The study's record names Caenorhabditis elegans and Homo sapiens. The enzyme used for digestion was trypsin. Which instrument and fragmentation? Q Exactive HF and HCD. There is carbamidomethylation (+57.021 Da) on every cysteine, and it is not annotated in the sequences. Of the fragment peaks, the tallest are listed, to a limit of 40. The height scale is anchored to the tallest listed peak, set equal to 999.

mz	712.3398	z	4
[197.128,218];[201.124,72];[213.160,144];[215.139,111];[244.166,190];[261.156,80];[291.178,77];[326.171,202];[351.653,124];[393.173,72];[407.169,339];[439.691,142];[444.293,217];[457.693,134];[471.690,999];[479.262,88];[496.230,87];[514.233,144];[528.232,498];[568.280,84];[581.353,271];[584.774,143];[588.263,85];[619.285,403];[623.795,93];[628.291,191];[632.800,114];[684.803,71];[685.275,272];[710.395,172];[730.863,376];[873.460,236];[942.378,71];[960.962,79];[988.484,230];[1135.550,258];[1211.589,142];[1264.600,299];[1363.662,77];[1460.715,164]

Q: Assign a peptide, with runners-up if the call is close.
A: M(+15.99)N(+0.98)REHQELLSMPVEFDYEHGLVR
Reliability: high
Alternatives: MN(+0.98)REH(+15.99)QELLSMPVEFDYEHGLVR - very low

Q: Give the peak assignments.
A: b7++ at 471.690, b8++ at 528.232, b10-H2O++ at 619.285, y12++ at 730.863, b6++ at 407.169, y10 at 1264.600, b5 at 685.275, y5 at 581.353, y9 at 1135.550, y7 at 873.460, y8 at 988.484, int. PV at 197.128, y4 at 444.293, int. PVE at 326.171, b10++ at 628.291, y6 at 710.395, y12 at 1460.715, int. LV at 213.160, b9++ at 584.774, y10++ at 632.800, y10-H2O++ at 623.795, int. PVEFD at 588.263, y9++ at 568.280, y5++ at 291.178, y11 at 1363.662, int. LS at 201.124, b11-H2O++ at 684.803, b7 at 942.378

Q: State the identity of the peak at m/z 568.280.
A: That peak, m/z 568.280, is y9++: the last 9 residues (FDYEHGLVR), charge 2+.

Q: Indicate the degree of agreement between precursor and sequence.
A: The theoretical m/z is 712.3364, which gives an error of +4.8 ppm.

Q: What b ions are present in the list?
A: b5, b6, b7, b8, b9 and b10.